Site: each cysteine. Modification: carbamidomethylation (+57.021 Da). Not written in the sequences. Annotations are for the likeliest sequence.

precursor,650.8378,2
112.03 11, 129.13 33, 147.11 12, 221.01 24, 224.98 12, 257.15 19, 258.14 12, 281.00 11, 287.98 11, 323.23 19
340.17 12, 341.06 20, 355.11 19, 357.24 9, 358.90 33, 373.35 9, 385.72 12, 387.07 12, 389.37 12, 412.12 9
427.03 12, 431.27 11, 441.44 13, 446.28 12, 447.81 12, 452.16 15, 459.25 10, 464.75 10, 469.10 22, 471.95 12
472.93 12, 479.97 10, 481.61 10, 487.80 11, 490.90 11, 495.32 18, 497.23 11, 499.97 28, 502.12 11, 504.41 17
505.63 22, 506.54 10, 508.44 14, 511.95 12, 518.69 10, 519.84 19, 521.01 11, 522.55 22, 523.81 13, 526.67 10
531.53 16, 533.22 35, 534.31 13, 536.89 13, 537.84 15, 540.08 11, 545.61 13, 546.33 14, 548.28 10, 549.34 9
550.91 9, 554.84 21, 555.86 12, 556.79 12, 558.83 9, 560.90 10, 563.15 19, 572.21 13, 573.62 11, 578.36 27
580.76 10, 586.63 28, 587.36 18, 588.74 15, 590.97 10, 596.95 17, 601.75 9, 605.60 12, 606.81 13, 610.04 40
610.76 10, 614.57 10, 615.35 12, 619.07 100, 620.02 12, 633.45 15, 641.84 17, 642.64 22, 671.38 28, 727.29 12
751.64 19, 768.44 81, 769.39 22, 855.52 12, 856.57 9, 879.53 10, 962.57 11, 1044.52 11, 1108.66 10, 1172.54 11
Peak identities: y1 at 147.11 | y3 at 389.37 | y4 at 446.28 | y6 at 671.38 | y7 at 768.44 | y9 at 1044.52 | y11 at 1172.54 | b3 at 257.15 | b5 at 533.22 | b7 at 727.29 | b8 at 855.52 | y1-18 at 129.13 | b4-17 at 387.07 | parent-18(2+) at 641.84 | b5 13C at 534.31 | y7 13C at 769.39
Top candidate: KGAM[+15.9949]EPPKGNQK [near certain, 99%]
Matched intensity: 21% | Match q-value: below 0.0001 | Protein: Myomesin-1 (Myom1, Q62234) | Position in protein: 1654-1665 | Observed mass: 1299.661 Da | Residues whose order the peaks leave open: G2-A3, M4-E5, N10-Q11

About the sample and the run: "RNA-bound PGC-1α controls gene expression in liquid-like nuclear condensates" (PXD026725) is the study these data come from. The sample under study is from Mus musculus. Proteins were cut into peptides with trypsin. Fragments were measured at unit resolution, so match them within 0.5 m/z.